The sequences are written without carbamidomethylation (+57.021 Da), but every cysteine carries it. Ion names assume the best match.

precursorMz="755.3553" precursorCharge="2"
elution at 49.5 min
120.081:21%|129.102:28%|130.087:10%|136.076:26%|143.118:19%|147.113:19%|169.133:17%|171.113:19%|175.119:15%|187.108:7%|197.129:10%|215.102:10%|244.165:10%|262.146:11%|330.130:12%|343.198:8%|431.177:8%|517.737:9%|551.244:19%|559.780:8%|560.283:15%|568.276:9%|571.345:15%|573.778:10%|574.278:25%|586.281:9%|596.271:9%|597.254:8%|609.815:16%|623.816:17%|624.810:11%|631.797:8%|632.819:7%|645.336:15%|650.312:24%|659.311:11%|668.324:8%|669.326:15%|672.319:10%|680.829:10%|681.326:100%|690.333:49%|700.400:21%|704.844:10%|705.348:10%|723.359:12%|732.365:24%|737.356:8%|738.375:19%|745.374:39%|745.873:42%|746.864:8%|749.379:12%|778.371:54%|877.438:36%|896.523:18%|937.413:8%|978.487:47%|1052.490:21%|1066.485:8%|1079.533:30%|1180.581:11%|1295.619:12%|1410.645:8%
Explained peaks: 778.371 [y(6)], 978.487 [y(8)], 877.438 [y(7)], 1079.533 [y(9)], 650.312 [y(5)], 551.244 [y(4)], 175.119 [y(1)], 330.130 [b(3)], 1295.619 [y(11)], 1180.581 [y(10)], 215.102 [b(2)], 1410.645 [y(12)], 431.177 [b(4)], 187.108 [a(2)]
Leading candidate: VDDTTTVQVNMMR [confident]
Formula: C60H104N18O23S2; Precursor error: -0.2 ppm; Intensity explained: 26%; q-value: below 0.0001; Stretches of unproven order: N10-M12

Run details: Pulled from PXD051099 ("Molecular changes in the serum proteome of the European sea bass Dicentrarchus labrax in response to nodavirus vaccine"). In terms of species, the sample is from Dicentrarchus labrax. Sample details: material: blood serum. Cleaved with trypsin. The measurements were made on Orbitrap Exploris 480.